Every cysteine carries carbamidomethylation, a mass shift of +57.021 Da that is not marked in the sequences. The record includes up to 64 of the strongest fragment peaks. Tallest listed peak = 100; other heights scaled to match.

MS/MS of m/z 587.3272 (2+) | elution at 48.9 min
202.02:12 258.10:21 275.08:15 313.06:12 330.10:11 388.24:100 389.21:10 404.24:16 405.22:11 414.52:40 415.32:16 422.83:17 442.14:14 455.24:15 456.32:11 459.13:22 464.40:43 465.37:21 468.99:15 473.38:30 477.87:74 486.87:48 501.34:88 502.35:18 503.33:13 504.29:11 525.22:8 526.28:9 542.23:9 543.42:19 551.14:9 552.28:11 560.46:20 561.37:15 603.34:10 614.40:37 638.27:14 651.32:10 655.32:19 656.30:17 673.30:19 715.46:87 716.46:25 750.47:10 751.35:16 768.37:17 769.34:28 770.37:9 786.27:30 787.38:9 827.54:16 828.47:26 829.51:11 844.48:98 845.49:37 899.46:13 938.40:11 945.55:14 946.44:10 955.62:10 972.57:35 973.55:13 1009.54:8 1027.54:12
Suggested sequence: SNQETLILQK
Probability: 99%
Alternative assignments: n/a
Formula: C50H88N14O18
Mass error: -0.2 ppm
Backbone bonds with an ion: 8 of 9
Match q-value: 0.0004
Source protein: DNA-directed RNA polymerase subunit beta (rpoB, Q5ZZS1)
Marked peaks:
| m/z | ion |
|---|---|
| 202.02 | b(2) |
| 258.10 | y(2)-NH3 |
| 275.08 | y(2) |
| 313.06 | b(3)-NH3 |
| 330.10 | b(3) |
| 388.24 | y(3) |
| 389.21 | y(3)+i |
| 422.83 | y(7)(2+) |
| 442.14 | b(4)-NH3 |
| 459.13 | b(4) |
| 486.87 | y(8)(2+) |
| 501.34 | y(4) |
| 502.35 | y(4)+i |
| 542.23 | b(5)-H2O |
| 614.40 | y(5) |
| 655.32 | b(6)-H2O |
| 673.30 | b(6) |
| 715.46 | y(6) |
| 716.46 | y(6)+i |
| 768.37 | b(7)-H2O |
| 769.34 | b(7)-NH3 |
| 770.37 | b(7)-NH3+i |
| 844.48 | y(7) |
| 845.49 | y(7)+i |
| 899.46 | b(8) |
| 972.57 | y(8) |
| 973.55 | y(8)+i |
| 1009.54 | b(9)-H2O |
| 1027.54 | b(9) |

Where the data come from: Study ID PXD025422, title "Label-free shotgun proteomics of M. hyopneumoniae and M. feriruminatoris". The study's record names Mesomycoplasma hyopneumoniae 232 and Mycoplasma feriruminatoris. Sample details: strain: 232; material: cells; medium: Hayflick medium without glucose with 0.5% sodium pyruvate; time: 48 h growth. The digesting enzyme was trypsin. Setup: LTQ Orbitrap Velos, CID. Fragments were measured at unit resolution, so match them within 0.5 m/z.